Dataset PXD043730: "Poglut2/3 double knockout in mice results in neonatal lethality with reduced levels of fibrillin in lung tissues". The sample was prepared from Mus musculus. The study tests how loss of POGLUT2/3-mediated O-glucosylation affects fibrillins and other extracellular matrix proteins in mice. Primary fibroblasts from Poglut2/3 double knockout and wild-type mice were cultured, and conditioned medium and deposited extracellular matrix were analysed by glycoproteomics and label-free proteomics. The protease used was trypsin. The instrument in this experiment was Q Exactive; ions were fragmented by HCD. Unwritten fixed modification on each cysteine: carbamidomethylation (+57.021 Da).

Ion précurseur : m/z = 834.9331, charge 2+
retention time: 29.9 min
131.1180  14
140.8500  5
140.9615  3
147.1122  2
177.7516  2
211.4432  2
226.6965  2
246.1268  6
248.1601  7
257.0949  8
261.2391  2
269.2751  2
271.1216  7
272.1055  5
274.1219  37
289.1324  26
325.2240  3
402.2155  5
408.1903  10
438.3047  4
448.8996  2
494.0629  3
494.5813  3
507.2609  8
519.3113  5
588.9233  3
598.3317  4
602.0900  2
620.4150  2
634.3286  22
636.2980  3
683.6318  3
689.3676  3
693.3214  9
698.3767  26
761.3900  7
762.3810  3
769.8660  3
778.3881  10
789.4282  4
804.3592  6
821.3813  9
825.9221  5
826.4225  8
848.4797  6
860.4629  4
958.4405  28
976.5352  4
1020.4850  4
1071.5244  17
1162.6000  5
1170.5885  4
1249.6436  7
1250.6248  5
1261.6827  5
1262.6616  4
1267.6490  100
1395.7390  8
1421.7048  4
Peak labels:
y1+ +K	147.1122
y2+ +T	248.1601
y3+ +C	408.1903
y4+ +V	507.2609
y5+ +E	636.2980
y6+ +G	693.3214
y7+ +Q	821.3813
y8+ +H	958.4405
y9+ +L	1071.5244
y10+ +V	1170.5885
y11+ +P	1267.6490
y11++	634.3286
y12+ +K	1395.7390
y12++	698.3767
y13++ +C	778.3881
b2+ +IC	274.1219
b3+ +K	402.2155
b5+ +PV	598.3317
b7+ +LH	848.4797
b8+ +Q	976.5352
b10+ +GE	1162.6000
b11+ +V	1261.6827
b12+ +C	1421.7048
y7-NH3+	804.3592
y11-H2O+	1249.6436
y11-NH3+	1250.6248
y12-H2O++	689.3676
y13-NH3++	769.8660
a2+	246.1268
prec-H2O++	825.9221
prec-NH3++	826.4225
internal-CK	289.1324
internal-KPV	325.2240
internal-KPVL	438.3047
Top candidate: ICKPVLHQGEVCTK
Assignment confidence: 0.99
Runners-up: none
Elemental formula: C71H121N21O21S2
Explained intensity: 80%
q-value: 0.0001
Organism: Mus musculus
Neutral mass: 1667.852 Da
Residues the ladder does not order: none